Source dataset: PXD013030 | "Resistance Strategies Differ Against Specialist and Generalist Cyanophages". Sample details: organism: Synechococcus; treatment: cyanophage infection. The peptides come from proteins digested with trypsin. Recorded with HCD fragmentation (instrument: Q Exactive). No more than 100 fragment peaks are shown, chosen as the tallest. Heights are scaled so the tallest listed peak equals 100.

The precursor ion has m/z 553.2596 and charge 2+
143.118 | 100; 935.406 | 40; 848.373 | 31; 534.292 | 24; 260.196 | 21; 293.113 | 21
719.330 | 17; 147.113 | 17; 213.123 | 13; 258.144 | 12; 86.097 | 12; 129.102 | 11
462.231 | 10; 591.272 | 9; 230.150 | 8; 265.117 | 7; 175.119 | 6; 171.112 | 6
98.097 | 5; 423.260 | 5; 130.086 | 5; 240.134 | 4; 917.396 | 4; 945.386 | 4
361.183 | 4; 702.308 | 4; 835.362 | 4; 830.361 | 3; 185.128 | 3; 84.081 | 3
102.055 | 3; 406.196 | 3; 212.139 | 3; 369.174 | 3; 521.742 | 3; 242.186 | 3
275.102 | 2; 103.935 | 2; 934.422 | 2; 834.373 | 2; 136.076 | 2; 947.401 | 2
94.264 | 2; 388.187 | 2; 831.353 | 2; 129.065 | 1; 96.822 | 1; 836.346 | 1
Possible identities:
* [+57.0215]-LSEQETGER, more likely than not, 70%
Neutral mass: 1104.505 Da
Fragment matches: 175.119 [y(1)+], 361.183 [y(3)+], 462.231 [y(4)+], 591.272 [y(5)+], 719.330 [y(6)+], 848.373 [y(7)+], 935.406 [y(8)+], 171.112 [b(1)+], 258.144 [b(2)+], 702.308 [y(6)-NH3+], 830.361 [y(7)-H2O+], 831.353 [y(7)-NH3+], 917.396 [y(8)-H2O+], 240.134 [b(2)-H2O+], 369.174 [b(3)-H2O+], 143.118 [a(1)+], 230.150 [a(2)+], 86.097 [imm(L/I)], 102.055 [imm(E)]